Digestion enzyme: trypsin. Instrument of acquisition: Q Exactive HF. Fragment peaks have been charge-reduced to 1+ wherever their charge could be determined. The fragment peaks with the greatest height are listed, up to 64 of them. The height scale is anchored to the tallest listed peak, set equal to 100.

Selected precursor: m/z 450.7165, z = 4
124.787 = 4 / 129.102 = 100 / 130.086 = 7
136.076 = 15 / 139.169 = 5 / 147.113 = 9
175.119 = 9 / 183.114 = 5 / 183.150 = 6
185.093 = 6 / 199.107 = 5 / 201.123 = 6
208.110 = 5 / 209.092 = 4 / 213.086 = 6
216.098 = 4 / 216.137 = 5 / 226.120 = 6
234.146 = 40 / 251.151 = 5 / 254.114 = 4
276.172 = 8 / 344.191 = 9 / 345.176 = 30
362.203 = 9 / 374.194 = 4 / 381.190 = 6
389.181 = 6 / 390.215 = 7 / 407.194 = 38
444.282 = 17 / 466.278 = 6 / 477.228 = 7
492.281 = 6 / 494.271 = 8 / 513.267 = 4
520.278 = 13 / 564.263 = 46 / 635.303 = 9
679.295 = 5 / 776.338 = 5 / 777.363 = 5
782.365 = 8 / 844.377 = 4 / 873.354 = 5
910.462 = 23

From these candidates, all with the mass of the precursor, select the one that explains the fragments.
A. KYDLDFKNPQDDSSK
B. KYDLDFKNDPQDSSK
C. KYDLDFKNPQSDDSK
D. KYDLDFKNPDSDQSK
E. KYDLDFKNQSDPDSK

Choice D (KYDLDFKNPDSDQSK). Matched b and y ions stand at 10 for A, 10 for B, 10 for C, 13 for D and 9 for E.

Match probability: 99%
Peak assignments: y1 147.113, y2 234.146, y3 362.203, y4 477.228, y5 564.263, y6 679.295, y7 776.338, y10+++ 389.181, b3 407.194, b4 520.278, b5 635.303, b6 782.365, b7 910.462, y1-H2O 129.102, y1-NH3 130.086, y2-H2O 216.137, y3-H2O 344.191, y3-NH3 345.176, y8-NH3 873.354, a4 492.281, internal-PD-CO 185.093, internal-PD 213.086, internal-QS 216.098, internal-FK 276.172, internal-FKN 390.215, imm Y 136.076